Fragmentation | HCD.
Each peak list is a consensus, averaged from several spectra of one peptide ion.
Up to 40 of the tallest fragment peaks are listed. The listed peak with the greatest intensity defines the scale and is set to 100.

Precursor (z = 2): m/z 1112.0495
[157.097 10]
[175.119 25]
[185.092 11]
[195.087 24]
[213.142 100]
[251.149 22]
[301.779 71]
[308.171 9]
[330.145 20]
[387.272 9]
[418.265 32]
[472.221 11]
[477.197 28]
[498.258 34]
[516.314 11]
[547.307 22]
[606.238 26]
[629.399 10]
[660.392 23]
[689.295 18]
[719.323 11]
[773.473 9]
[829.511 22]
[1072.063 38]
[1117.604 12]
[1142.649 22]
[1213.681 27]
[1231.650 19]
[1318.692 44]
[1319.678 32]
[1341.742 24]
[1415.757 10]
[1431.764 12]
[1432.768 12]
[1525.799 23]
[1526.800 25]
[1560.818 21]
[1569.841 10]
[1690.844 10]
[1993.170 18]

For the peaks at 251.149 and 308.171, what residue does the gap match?
Delta = 57.022; match: glycine (G) (residue mass 57.021).

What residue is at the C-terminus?
Arginine [R].

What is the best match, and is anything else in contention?
LHGH[Phospho]EDLQANAQTVLEVLR (confident)

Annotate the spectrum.
1213.681  y(11)
175.119  y(1)
1341.742  y(12)
1142.649  y(10)
251.149  b(2)
829.511  y(7)
516.314  y(4)
629.399  y(5)
1569.841  y(14)
387.272  y(3)
308.171  b(3)

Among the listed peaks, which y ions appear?
y1, y3, y4, y5, y7, y10, y11, y12 and y14.

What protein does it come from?
Bifunctional protein TrpGD (trpGD, P00904), residues 498 to 516.